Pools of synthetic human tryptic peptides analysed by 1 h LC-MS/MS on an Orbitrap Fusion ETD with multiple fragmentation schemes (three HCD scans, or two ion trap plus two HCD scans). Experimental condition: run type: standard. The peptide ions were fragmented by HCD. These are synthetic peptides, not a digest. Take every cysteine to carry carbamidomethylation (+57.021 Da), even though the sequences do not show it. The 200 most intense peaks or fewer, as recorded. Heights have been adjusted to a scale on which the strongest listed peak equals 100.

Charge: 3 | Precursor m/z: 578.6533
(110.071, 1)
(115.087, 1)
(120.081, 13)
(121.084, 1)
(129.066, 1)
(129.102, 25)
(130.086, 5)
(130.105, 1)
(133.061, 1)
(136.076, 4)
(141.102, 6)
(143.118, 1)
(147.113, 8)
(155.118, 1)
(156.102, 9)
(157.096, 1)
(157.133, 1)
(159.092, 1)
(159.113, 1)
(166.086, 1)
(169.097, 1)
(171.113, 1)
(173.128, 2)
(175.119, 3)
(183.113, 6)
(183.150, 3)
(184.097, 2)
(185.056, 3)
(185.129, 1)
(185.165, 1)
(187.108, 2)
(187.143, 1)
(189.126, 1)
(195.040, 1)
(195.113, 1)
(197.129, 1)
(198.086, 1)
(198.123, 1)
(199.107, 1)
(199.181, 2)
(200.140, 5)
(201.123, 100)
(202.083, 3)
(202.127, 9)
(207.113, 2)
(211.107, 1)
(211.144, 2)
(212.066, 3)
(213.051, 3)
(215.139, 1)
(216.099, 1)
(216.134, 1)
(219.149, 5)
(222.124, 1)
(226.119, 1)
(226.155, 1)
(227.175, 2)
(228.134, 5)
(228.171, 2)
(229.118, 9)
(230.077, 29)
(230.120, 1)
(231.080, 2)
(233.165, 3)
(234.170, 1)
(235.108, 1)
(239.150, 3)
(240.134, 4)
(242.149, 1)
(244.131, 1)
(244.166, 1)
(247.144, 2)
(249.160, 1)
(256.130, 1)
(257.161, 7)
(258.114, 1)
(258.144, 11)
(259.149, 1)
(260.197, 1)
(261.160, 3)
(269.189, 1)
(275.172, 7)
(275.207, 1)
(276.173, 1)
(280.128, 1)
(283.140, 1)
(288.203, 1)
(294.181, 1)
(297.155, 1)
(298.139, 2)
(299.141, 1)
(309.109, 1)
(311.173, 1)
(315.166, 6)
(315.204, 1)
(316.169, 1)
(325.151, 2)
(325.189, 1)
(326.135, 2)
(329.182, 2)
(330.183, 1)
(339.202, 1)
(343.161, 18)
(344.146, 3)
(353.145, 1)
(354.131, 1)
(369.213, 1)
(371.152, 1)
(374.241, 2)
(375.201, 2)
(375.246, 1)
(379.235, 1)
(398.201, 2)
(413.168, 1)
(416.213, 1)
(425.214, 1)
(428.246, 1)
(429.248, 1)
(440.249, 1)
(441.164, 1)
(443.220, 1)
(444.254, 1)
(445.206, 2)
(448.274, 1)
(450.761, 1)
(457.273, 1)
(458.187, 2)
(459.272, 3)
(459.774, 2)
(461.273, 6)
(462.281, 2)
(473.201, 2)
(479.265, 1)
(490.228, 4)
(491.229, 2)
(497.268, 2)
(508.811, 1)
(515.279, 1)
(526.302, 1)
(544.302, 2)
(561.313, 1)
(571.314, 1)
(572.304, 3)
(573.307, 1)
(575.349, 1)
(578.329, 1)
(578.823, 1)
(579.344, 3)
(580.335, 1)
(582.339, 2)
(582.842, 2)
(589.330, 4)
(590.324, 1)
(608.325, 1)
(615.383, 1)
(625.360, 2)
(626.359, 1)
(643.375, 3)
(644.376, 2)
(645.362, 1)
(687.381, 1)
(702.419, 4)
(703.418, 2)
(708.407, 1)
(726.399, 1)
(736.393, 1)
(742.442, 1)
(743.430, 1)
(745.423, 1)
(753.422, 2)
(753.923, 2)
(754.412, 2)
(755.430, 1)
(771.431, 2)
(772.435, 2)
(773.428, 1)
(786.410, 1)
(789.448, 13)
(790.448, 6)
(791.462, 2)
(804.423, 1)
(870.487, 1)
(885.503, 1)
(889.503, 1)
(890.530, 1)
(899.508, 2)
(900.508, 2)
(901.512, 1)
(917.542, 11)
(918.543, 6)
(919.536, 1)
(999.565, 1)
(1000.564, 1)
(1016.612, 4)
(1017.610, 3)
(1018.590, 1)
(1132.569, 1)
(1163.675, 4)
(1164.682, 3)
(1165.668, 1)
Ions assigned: 120.081 (immonium F), 121.084 (immonium F isotope), 129.102 (y1-H2O), 130.086 (y1-NH3), 130.105 (y1-H2O isotope), 147.113 (y1), 159.113 (internal SV-CO), 169.097 (internal SV-H2O), 187.108 (internal SV), 198.086 (internal QS-H2O), 198.123 (internal KS-H2O), 200.140 (internal NI-CO), 201.123 (a2), 202.083 (internal DN-CO), 202.127 (a2 isotope), 211.107 (b2-H2O), 216.099 (internal QS), 216.134 (internal KS), 219.149 (internal FV-CO), 228.134 (internal NI), 228.171 (internal VK), 229.118 (b2), 230.077 (internal DN), 230.120 (b2 isotope), 231.080 (internal DN isotope), 233.165 (internal IF-CO), 234.170 (internal IF-CO isotope), 242.149 (internal LQ), 247.144 (internal FV), 257.161 (y2-H2O), 258.144 (y2-NH3), 259.149 (y2-NH3 isotope), 261.160 (internal IF), 275.172 (y2), 276.173 (y2 isotope), 297.155 (internal QSV-H2O), 311.173 (internal SLQ-H2O), 315.166 (internal QSV), 315.204 (internal VKS), 316.169 (internal QSV isotope), 326.135 (b3-H2O), 329.182 (internal SLQ), 330.183 (internal SLQ isotope), 343.161 (internal IDN), 344.146 (b3), 374.241 (y3), 375.201 (internal NIF), 375.246 (y3 isotope), 416.213 (internal SLQS), 441.164 (b4-NH3), 450.761 (y8-NH3++), 458.187 (b4), 459.272 (y8++), 459.774 (y8++ isotope), 461.273 (y4), 490.228 (internal DNIF), 491.229 (internal DNIF isotope), 508.811 (y9++), 572.304 (y5-NH3), 573.307 (y5-NH3 isotope), 582.339 (y10++), 582.842 (y10++ isotope), 589.330 (y5), 702.419 (y6), 703.418 (y6 isotope), 753.422 (y13++), 753.923 (y13++ isotope), 771.431 (y7-H2O), 789.448 (y7), 790.448 (y7 isotope), 917.542 (y8), 918.543 (y8 isotope), 1016.612 (y9), 1017.610 (y9 isotope), 1163.675 (y10), 1164.682 (y10 isotope)
Top candidate: DIDNIFVKSLQSVQK
Confidence in the match: almost certain, 99%
Precursor error: +1.2 ppm | Matched intensity: 70% | Bond coverage: 13 of 14